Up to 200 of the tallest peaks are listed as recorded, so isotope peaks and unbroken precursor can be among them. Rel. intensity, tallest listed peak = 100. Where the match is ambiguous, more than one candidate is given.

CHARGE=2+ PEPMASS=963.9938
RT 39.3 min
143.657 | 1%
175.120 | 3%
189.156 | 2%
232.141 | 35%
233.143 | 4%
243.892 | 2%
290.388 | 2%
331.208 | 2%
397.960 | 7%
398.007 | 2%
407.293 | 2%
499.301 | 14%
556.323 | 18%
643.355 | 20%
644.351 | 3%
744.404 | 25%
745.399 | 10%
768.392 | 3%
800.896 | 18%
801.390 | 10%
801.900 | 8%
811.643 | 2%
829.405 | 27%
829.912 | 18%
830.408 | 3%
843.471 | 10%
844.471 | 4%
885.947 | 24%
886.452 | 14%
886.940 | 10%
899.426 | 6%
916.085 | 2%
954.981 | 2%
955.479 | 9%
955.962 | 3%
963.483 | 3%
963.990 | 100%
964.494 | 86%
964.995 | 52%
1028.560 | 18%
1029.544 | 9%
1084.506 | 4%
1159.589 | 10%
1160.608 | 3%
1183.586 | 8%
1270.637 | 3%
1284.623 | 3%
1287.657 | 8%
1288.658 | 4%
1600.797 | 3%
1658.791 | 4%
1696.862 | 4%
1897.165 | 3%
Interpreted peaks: 175.120 -> y1, 232.141 -> y2, 233.143 -> y2+i, 331.208 -> y3, 499.301 -> y5, 556.323 -> y6, 643.355 -> y7, 744.404 -> y8, 768.392 -> b8, 800.896 -> y16²⁺, 829.405 -> y17²⁺, 829.912 -> y17²⁺+i, 830.408 -> y17²⁺+2i, 843.471 -> y9, 844.471 -> y9+i, 885.947 -> y18²⁺, 886.452 -> y18²⁺+i, 899.426 -> b9, 954.981 -> p-H2O²⁺, 955.479 -> p-NH3²⁺, 963.990 -> p²⁺, 964.494 -> p²⁺+i, 964.995 -> p²⁺+2i, 1028.560 -> y11, 1084.506 -> b11, 1159.589 -> y12, 1183.586 -> b12, 1270.637 -> y13-NH3, 1284.623 -> b13, 1287.657 -> y13, 1288.658 -> y13+i, 1600.797 -> y16
Suggested sequence: GVLGPSEQMGQVTSGPAVGR [0.99]
Modifications: none | Elemental formula: C80H135N25O28S | Monoisotopic mass: 1925.9629 Da | Error: +5.3 ppm | Backbone bonds with an ion: 14 of 19 | Protein: Coiled-coil domain-containing protein 40 (CCDC40, Q4G0X9) | Residues: 164-183 | Protein's organism: Homo sapiens | Measured neutral mass: 1925.973 Da | Order not fixed by the main ion series: G1-V2, P5-E7, G10-Q11, P16-A17

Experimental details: The origin of the sample is Homo sapiens. Spectra were acquired by HCD fragmentation.